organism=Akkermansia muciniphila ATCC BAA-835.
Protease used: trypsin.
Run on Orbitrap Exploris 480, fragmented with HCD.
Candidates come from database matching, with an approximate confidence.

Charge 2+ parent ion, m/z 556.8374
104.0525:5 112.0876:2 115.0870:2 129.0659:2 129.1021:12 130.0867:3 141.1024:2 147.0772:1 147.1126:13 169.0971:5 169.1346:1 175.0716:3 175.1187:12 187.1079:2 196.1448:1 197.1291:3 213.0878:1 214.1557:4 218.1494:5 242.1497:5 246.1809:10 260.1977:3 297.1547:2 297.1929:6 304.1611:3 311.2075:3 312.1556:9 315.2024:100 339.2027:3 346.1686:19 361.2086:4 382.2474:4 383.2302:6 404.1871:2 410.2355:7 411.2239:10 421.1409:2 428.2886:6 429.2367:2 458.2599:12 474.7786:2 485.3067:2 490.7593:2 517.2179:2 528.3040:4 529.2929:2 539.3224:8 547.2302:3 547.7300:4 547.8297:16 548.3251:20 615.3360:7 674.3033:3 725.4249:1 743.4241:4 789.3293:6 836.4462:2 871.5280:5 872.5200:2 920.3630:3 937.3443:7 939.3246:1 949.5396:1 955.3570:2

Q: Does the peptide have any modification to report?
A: No.

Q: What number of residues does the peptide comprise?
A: The peptide is 9 residues long.

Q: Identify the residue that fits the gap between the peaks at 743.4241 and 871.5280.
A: The distance between the peaks is 128.1039, which fits the residue mass of lysine (K), 128.0950.

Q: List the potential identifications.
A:
- QIKKPEEIK - confident

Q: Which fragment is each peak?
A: {"548.3251": "precursor-NH3++", "547.8297": "precursor-H2O++", "147.1126": "y(1)", "129.1021": "y(1)-H2O", "615.3360": "y(5)", "242.1497": "b(2)", "871.5280": "y(7)", "214.1557": "a(2)", "743.4241": "y(6)", "130.0867": "y(1)-NH3", "260.1977": "y(2)", "836.4462": "b(7)-NH3", "474.7786": "b(8)-H2O++", "725.4249": "y(6)-H2O", "949.5396": "b(8)-NH3"}